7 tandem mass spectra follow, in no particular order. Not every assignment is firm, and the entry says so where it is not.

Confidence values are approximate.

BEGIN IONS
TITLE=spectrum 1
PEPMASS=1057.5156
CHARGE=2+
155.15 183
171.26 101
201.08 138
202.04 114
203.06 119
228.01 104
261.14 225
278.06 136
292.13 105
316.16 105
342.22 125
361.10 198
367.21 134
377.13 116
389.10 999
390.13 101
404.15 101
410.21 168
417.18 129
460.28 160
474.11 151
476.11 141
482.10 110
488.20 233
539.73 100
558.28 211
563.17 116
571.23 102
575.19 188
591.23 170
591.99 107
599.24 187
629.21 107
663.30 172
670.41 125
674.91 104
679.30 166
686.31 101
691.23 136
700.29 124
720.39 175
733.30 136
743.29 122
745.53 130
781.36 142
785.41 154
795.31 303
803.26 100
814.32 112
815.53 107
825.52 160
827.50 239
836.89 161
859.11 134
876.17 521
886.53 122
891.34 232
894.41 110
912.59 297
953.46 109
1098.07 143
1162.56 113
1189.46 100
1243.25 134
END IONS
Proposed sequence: no confident match

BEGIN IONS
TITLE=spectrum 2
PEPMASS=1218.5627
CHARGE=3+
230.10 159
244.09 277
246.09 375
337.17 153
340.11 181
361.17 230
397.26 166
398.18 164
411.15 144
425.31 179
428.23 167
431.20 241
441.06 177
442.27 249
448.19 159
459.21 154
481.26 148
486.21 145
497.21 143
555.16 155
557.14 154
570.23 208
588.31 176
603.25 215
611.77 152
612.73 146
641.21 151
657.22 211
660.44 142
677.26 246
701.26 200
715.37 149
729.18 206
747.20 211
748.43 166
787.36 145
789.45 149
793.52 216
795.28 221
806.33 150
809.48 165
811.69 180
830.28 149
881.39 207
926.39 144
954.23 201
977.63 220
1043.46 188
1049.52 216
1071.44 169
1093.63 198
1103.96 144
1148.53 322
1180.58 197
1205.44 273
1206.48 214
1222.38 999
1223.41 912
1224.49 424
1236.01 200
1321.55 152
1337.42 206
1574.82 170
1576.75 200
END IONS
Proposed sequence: unassigned

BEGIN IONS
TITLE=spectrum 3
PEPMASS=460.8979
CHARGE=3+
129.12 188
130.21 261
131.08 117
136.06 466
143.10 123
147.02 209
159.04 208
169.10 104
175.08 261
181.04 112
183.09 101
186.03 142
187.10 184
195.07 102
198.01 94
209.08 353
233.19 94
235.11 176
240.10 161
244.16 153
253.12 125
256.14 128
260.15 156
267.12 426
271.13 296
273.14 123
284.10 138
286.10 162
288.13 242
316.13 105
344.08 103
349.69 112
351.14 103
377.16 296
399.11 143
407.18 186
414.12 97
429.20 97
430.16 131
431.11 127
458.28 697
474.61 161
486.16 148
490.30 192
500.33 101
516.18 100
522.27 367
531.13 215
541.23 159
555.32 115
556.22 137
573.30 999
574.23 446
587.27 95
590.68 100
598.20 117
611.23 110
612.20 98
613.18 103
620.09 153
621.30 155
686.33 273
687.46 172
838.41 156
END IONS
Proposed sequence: NWKDSEVDFIK, fairly confident
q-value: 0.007; Order not fixed by the main ion series: N1-K3, D4-S5
Ions assigned: 147.02 y1; 159.04 imm(W); 260.15 y2; 316.13 b5++; 407.18 y3; 429.20 b3; 430.16 b7++; 522.27 y4; 621.30 y5

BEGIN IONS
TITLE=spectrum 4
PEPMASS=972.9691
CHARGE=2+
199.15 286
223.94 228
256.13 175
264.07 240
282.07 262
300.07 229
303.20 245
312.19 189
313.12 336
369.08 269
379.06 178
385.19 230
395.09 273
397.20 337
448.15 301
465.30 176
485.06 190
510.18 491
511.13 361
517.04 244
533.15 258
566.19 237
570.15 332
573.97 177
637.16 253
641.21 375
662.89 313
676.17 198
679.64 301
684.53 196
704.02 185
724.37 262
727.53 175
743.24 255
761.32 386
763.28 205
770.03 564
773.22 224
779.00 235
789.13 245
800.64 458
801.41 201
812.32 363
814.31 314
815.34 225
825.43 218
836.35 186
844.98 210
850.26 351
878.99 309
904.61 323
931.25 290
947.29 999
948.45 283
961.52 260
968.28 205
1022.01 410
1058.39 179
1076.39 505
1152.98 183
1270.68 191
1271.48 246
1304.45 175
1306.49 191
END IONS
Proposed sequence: IDPTTIDLEPSTEEQEK, leaning
Ions assigned: 510.18 b5-H2O; 533.15 y4; 641.21 b6; 763.28 y6; 850.26 y7; 947.29 y8; 948.45 y8 isotope; 1058.39 y9-H2O; 1076.39 y9; 1304.45 y11

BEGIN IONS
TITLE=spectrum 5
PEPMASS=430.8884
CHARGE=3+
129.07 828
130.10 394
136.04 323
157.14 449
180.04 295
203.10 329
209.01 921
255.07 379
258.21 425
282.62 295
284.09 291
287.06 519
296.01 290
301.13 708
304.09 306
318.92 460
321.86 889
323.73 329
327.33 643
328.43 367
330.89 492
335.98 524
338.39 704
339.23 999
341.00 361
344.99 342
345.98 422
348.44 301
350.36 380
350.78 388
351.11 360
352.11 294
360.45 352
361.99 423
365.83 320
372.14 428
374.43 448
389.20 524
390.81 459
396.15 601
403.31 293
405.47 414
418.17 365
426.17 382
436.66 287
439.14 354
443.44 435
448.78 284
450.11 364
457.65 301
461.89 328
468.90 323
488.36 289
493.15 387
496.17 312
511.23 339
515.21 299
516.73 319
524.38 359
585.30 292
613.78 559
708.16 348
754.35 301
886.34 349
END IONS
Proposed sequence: unknown

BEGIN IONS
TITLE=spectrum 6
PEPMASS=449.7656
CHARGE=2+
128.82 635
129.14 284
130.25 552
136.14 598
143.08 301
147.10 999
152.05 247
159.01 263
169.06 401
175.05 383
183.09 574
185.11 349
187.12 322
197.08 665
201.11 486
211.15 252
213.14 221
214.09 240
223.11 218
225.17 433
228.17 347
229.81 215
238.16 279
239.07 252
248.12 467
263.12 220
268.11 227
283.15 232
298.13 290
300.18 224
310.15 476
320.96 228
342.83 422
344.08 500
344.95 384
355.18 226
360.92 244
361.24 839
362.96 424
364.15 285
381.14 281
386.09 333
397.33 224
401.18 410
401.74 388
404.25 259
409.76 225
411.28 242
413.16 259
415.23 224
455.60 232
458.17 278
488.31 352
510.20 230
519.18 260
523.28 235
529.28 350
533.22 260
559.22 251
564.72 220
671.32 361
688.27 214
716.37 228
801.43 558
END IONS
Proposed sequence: IIADPIEK, doubtful
Ions assigned: 129.14 y1-H2O; 147.10 y1; 298.13 b3; 413.16 b4; 510.20 b5

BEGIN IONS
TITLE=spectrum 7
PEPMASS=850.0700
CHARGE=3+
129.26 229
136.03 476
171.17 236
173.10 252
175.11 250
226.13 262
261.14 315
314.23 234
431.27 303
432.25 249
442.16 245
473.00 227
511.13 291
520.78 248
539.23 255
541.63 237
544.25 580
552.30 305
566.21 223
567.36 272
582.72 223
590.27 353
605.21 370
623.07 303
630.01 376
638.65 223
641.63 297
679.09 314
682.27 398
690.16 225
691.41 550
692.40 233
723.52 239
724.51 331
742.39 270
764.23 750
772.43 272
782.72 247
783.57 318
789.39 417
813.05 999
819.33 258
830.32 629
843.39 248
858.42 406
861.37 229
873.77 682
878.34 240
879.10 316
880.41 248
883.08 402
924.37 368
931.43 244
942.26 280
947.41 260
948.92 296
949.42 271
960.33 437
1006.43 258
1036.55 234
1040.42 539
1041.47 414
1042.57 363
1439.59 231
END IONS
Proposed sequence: no confident match

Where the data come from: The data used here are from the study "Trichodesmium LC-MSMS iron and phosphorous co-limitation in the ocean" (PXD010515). Sampled organism(s): Trichodesmium erythraeum IMS101. The sample: strain: IMS101. The peptides come from proteins digested with trypsin. The experiment used Orbitrap Fusion as its mass spectrometer. Fragment tolerance: 0.5 m/z.